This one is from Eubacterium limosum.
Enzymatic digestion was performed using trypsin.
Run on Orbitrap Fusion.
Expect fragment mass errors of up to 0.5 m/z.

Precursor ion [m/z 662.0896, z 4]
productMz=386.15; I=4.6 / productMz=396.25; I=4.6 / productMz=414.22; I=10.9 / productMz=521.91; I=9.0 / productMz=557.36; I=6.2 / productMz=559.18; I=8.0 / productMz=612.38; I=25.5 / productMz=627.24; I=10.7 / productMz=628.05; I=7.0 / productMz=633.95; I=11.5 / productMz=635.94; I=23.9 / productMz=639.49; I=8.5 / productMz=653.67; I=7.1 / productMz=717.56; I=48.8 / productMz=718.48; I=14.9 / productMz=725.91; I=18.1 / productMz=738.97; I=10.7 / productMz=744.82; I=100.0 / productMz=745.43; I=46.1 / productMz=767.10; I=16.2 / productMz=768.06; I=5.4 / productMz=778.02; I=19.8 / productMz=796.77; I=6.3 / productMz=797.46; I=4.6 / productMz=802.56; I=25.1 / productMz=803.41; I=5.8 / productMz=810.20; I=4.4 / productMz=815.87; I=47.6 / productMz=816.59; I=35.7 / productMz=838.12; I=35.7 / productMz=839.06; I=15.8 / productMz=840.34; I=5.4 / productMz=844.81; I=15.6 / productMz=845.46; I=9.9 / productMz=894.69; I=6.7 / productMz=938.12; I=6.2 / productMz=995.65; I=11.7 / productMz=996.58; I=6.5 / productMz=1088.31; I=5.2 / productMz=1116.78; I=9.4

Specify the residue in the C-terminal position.
Lysine, i.e. K.

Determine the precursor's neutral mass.
Result 2644.329 Da; calc: (m/z − 1.00728) × 4.

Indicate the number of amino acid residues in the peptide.
Residue count: 28.

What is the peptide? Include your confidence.
LSGGVGGQDSIAAVGVAAHETGHAIQDK
Confidence in the match: 99%

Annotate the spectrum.
- 717.56: y14++
- 767.10: y15++
- 802.56: y16++
- 838.12: y17++
- 559.18: y17+++
- 894.69: y18++
- 938.12: y19++
- 995.65: y20++
- 1088.31: y22++
- 725.91: y22+++
- 1116.78: y23++
- 744.82: y23+++
- 778.02: y24+++
- 796.77: y25+++
- 844.81: y27+++
- 414.22: b5+
- 521.91: b12++
- 396.25: b5-H2O+
- 840.34: b10-H2O+
- 639.49: y12++ or b8-NH3+

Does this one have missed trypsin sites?
Missed sites: 0.

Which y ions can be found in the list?
y14, y15, y16, y17, y18, y19, y20, y22, y23, y24, y25 and y27.

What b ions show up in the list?
b5 and b12.